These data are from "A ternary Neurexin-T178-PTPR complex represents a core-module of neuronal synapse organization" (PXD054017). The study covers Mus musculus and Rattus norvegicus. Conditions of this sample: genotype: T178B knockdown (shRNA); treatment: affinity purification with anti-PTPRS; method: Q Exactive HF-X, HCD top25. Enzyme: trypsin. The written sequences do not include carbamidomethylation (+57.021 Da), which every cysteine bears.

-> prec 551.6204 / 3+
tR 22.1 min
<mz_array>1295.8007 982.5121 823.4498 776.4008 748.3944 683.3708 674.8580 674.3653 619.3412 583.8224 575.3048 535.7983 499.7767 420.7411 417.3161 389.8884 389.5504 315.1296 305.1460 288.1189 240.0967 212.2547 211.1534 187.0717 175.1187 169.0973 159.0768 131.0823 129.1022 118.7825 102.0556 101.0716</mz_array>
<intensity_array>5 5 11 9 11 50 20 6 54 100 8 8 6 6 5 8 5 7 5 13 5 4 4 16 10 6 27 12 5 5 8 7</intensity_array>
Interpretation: TGEQAPASAPRNVQAR, very high
PTMs: none
Mass error: +0.2 ppm
Share of listed intensity explained: 83%
Backbone bonds with an ion: 8 of 15
Order taken from the database: P6-A7, S8-A9, P10-A15
Annotation: 175.1187 (y1), 420.7411 (y7++), 499.7767 (y9++), 583.8224 (y11++), 619.3412 (y12++), 683.3708 (y13++), 776.4008 (y15++), 159.0768 (b2), 288.1189 (b3), 823.4498 (y7-NH3), 575.3048 (y11-NH3++), 674.3653 (y13-H2O++), 674.8580 (y13-NH3++), 131.0823 (a2), 169.0973 (internal-AP), 187.0717 (internal-GE), 315.1296 (internal-GEQ), 101.0716 (Q immonium), 102.0556 (E immonium)